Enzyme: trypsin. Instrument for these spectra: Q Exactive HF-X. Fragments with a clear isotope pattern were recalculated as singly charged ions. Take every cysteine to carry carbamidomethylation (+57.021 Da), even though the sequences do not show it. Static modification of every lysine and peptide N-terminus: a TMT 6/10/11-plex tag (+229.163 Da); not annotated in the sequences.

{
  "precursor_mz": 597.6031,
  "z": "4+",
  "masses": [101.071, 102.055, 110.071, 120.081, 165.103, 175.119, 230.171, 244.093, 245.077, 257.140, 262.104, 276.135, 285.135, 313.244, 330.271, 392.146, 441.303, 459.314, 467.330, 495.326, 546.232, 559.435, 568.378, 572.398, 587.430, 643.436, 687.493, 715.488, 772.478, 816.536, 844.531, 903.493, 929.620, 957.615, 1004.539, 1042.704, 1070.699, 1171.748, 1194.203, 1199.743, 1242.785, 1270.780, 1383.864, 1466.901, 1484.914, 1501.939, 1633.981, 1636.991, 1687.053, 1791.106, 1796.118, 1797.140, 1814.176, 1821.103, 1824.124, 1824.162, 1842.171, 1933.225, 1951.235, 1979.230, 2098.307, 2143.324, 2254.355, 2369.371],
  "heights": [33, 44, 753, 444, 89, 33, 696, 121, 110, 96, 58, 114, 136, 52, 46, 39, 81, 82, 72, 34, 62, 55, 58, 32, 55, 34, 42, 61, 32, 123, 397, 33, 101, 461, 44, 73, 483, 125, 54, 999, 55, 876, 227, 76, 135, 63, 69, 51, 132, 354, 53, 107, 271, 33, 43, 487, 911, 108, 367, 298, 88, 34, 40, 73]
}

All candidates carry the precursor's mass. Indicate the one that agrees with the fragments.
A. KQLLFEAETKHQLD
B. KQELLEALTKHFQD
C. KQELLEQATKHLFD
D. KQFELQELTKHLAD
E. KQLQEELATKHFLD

B.

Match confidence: 99%
Assignments:
262.104	y2
546.232	y4
903.493	y5
1004.539	y6
587.430	b1
715.488	b2
844.531	b3
957.615	b4
1070.699	b5
1199.743	b6
1270.780	b7
1383.864	b8
1484.914	b9
1842.171	b10
1979.230	b11
2254.355	b13
244.093	y2-H2O
245.077	y2-NH3
392.146	y3-NH3
1466.901	b9-H2O
1824.162	b10-H2O
559.435	a1
687.493	a2
816.536	a3
929.620	a4
1042.704	a5
1171.748	a6
1242.785	a7
1814.176	a10
1951.235	a11
1194.203	precursor++
257.140	int HF-CO
276.135	int FQ
285.135	int HF
441.303	int TK-H2O
459.314	int TK
467.330	int KH-CO
495.326	int KH
572.398	int LTK
643.436	int ALTK
101.071	Q immonium
102.055	E immonium
110.071	H immonium
120.081	F immonium
230.171	intact tag